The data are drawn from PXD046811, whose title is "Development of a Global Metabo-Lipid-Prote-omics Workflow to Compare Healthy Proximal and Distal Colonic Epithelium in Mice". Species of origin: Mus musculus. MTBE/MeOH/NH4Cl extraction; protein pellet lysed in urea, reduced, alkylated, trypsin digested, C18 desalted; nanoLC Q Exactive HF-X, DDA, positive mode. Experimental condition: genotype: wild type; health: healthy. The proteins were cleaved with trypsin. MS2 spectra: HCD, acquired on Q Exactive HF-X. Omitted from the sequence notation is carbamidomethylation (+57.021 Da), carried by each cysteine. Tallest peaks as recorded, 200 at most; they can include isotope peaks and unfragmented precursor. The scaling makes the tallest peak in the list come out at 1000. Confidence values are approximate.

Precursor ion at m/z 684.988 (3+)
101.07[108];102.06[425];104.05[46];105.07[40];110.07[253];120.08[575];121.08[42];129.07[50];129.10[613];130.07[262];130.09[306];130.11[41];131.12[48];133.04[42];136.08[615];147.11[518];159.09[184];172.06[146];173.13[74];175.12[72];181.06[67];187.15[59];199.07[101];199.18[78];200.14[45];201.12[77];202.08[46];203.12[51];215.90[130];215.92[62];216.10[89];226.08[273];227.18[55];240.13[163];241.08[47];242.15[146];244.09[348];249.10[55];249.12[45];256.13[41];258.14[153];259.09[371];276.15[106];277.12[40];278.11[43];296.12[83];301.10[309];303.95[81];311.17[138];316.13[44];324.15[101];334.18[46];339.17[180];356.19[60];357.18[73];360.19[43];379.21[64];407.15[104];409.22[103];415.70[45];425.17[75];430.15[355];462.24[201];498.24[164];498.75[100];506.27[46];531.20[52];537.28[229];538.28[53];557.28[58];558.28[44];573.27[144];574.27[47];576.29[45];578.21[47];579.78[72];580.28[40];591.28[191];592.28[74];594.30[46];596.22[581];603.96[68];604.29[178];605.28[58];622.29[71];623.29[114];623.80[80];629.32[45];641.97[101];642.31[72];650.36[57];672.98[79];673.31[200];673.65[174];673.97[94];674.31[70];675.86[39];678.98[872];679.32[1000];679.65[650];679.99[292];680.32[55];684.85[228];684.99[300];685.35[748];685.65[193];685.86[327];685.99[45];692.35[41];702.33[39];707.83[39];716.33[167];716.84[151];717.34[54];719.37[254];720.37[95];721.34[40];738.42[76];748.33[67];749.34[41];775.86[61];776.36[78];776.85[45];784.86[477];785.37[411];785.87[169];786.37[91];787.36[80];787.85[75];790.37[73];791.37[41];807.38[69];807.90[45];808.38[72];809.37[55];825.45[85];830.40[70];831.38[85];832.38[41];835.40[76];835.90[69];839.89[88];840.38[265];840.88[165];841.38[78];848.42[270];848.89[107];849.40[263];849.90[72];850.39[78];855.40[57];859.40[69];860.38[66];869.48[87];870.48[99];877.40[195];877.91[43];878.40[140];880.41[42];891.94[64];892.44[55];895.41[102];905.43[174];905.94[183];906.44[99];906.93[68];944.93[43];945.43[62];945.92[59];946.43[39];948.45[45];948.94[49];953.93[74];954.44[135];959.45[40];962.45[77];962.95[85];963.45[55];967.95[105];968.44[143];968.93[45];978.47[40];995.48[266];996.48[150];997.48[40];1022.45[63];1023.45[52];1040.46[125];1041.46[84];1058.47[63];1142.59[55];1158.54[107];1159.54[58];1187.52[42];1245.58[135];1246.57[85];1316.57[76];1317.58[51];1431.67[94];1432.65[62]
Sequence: ENLQHWSYFEKEWEK (firm, 99%)
Formula: C96H129N23O28
Monoisotopic mass: 2051.9377 Da
Intensity explained: 61%
Backbone bonds with an ion: 14 of 14
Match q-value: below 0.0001
Taxon: Mus musculus
Precursor neutral mass: 2051.942 Da
Annotation: imm. Q at 101.07, a1 at 102.06, imm. H at 110.07, imm. F at 120.08, imm. F 13C at 121.08, y1-H2O at 129.10, y1-NH3 at 130.09, y1-H2O 13C at 130.11, imm. Y at 136.08, y1 at 147.11, imm. W at 159.09, a2 at 216.10, b2-H2O at 226.08, internal-LQ at 242.15, b2 at 244.09, internal-FE-CO at 249.12, y2-H2O at 258.14, y2 at 276.15, internal-FE at 277.12, internal-EW at 316.13, internal-HW at 324.15, b3-H2O at 339.17, internal-NLQ at 356.19, b3 at 357.18, y5++ at 360.19, internal-LQH at 379.21, y6-H2O++ at 415.70, y3 at 462.24, y7++ at 498.24, y7++ 13C at 498.75, y4-H2O at 573.27, y4-H2O 13C at 574.27, y8++ at 579.78, y8++ 13C at 580.28, y4 at 591.28, a5 at 594.30, y13+++ at 603.96, b5-H2O at 604.29, b5 at 622.29, y9++ at 623.29, y9++ 13C at 623.80, y14+++ at 641.97, y14+++ 13C at 642.31, prec-H2O+++ at 678.98, prec-H2O+++ 13C at 679.32, prec-H2O+++ 13C2 at 679.65, prec-H2O+++ 13C3 at 679.99, prec+++ at 684.99, y10++ at 716.33, y10++ 13C at 716.84, y10++ 13C2 at 717.34, y5 at 719.37, y11-H2O++ at 775.86, y11-NH3++ at 776.36, y11++ at 784.86, y11++ 13C at 785.37, y11++ 13C2 at 785.87, y11++ 13C3 at 786.37, b6-H2O at 790.37, b6-H2O 13C at 791.37, b6 at 808.38, y6-H2O at 830.40, y6-NH3 at 831.38, y6-NH3 13C at 832.38, y12-H2O++ at 839.89, y12-NH3++ at 840.38, y12-NH3++ 13C at 840.88, y12-NH3++ 13C2 at 841.38, y6 at 848.42, y12++ at 848.89, b7-H2O at 877.40, b7-H2O 13C at 878.40, b13-H2O++ at 880.41, b7 at 895.41, y13++ at 905.43, y13++ 13C at 905.94, y13++ 13C2 at 906.44, b14-H2O++ at 944.93, b14-H2O++ 13C at 945.43, b14++ at 953.93, y14++ at 962.45, y14++ 13C at 962.95, y14++ 13C2 at 963.45, y7-NH3 at 978.47, y7 at 995.48, y7 13C at 996.48, y7 13C2 at 997.48, b8-H2O at 1040.46, b8-H2O 13C at 1041.46, b8 at 1058.47, y8 at 1158.54, y8 13C at 1159.54, b9-H2O at 1187.52, y9 at 1245.58, b10-H2O at 1316.57, b10-H2O 13C at 1317.58, y10 at 1431.67